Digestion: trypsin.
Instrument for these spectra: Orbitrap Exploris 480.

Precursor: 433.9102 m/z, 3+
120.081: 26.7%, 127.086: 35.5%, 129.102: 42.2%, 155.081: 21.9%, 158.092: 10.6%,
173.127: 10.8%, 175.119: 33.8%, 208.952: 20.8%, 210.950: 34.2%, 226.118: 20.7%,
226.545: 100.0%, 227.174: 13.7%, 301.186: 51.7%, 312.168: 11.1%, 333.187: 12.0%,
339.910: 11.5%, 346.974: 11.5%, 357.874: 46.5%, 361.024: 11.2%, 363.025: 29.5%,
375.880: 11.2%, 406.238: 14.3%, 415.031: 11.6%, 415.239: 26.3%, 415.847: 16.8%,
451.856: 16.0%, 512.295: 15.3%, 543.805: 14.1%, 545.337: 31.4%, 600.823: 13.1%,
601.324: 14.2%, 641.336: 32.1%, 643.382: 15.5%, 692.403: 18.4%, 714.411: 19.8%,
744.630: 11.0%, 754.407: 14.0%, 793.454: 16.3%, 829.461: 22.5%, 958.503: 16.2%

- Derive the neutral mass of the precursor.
  1298.709 Da, calculated as (m/z − 1.00728) × 3.

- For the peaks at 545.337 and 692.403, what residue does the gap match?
  Here the gap is 147.066, a match for phenylalanine (F) with its residue mass of 147.068.

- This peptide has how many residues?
  Peptide length = 11 residues.

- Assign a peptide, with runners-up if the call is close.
  1. VNKEHFSAIVR (99%)

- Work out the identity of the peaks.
  120.081 imm. F, 158.092 y1-NH3, 175.119 y1, 415.239 y7++, 543.805 y9++, 545.337 y5, 600.823 y10++, 601.324 y10++ isotope, 692.403 y6, 829.461 y7, 958.503 y8

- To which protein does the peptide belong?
  Sec7-domain-containing protein (DAEQUDRAFT_663699, A0A165SU65, Daedalea quercina), residues 1284 to 1294 (other genes whose proteins hold it: 1).

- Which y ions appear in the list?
  y1, y5, y6, y7, y8, y9 and y10.

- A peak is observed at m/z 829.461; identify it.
  m/z 829.461 corresponds to y7, i.e. the last 7 residues (HFSAIVR), charge 1+.

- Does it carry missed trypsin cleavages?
  The chain stayed uncut after K3, which makes 1.